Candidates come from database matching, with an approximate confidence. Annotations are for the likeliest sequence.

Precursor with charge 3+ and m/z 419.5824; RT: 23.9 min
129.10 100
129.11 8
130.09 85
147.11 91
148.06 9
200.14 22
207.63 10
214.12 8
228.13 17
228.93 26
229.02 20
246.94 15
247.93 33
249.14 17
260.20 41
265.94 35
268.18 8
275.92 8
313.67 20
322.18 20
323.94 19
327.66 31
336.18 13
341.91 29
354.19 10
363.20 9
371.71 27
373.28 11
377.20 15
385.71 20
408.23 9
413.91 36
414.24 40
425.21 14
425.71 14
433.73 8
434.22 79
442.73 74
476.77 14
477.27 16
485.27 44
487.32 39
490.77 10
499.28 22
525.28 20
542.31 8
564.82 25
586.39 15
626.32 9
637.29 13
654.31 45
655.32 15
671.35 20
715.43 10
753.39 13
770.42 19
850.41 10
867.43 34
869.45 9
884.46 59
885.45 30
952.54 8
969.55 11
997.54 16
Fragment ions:
y1+: 147.11
y2+: 260.20
y3+: 373.28
y4+: 487.32
y5+: 586.39
y6+: 715.43
y9++: 564.82
b3+: 414.24
b3++: 207.63
b4+: 542.31
b5+: 671.35
b5++: 336.18
b6+: 770.42
b6++: 385.71
b7+: 884.46
b7++: 442.73
b8+: 997.54
b8++: 499.28
y1-H2O+: 129.10
y1-NH3+: 130.09
b2-NH3+: 268.18
b4-NH3+: 525.28
b5-NH3+: 654.31
b5-NH3++: 327.66
b6-NH3+: 753.39
b6-NH3++: 377.20
b7-NH3+: 867.43
b7-H2O++: 433.73
b7-NH3++: 434.22
b8-NH3++: 490.77
a8+: 969.55
precursor-NH3+++: 413.91
int(NI-CO): 200.14
int(VN): 214.12
int(NI): 228.13
imm R: 129.11
Call: KREQEVNILK - 0.99
Modified residues: none; Calculated mass: 1255.7248 Da; Cleavages seen: 8 of 9; Precursor neutral mass: 1255.725 Da; Order taken from the database: R2-E3

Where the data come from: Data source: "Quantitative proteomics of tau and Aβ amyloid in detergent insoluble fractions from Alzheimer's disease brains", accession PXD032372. Species of origin: Homo sapiens. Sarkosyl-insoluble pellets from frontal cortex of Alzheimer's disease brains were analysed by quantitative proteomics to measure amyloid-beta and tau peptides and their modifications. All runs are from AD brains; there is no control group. Conditions of this sample: material: frontal cortex; clinical group: Alzheimer's disease. Enzyme: Lys-N. Instrument: Orbitrap Eclipse; fragmentation: HCD.